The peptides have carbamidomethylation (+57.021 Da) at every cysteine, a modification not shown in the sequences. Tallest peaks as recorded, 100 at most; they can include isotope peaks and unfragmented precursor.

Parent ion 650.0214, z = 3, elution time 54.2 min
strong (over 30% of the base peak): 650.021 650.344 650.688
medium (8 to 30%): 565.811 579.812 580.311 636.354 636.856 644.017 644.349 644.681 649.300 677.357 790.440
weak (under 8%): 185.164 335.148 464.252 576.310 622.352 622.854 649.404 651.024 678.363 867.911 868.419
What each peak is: y8++ 464.252, y5 576.310, b10++ 579.812, b10++ M+1 580.311, b11++ 636.354, b11++ M+1 636.856, precursor-H2O+++ 644.017, precursor-NH3+++ 644.349, precursor-NH3+++ M+1 644.681, precursor+++ 650.021, y6 677.357, y6 M+1 678.363, y7 790.440
Rank 1: GGSKKRPFYHLTVTNSR
Certainty: 90%
Modifications: none; Error: -0.8 ppm; From protein: Small ribosomal subunit protein bS16 (rpsP, Q88MV6); Position in protein: 9-25; Taxon: Pseudomonas putida; Measured neutral mass: 1947.042 Da

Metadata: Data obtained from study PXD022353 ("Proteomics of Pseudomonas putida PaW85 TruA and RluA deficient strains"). Derived from Pseudomonas putida KT2440. Recorded for this sample: strain: PaW85 (KT2440 isogenic); material: whole cells; genotype: truA deletion; medium: M9 glucose + casamino acids; time: mid-log phase. The protein sample was treated with trypsin for digestion. Mass spectrometer used: LTQ Orbitrap XL.